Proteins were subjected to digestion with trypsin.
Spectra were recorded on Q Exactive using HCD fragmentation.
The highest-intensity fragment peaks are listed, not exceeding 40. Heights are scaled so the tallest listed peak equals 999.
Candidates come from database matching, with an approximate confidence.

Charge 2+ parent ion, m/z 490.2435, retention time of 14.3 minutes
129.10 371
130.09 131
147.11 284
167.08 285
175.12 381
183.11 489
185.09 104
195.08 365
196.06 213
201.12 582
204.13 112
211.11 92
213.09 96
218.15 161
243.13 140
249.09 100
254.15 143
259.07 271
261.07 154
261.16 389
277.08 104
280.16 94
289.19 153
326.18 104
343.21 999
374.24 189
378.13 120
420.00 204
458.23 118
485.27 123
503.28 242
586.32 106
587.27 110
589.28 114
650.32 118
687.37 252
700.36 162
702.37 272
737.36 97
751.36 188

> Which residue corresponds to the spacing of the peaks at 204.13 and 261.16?
The gap equals 57.03 and corresponds to glycine (G), which has a residue mass of 57.02.

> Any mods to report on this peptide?
Yes. Modification list: oxidation on M4.

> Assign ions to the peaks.
y1 (147.11), y2 (204.13), y3 (261.16), y4 (374.24), y5 (503.28), y6 (650.32), y7 (751.36), y1-H2O (129.10), y1-NH3 (130.09), y5-H2O (485.27), y6-CH4SO (586.32), y7-CH4SO (687.37), b2-H2O (211.11), a2 (201.12), internal TM[+15.9949]E (378.13)

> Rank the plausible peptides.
{"EVTM[+15.9949]ELGGK": "99%"}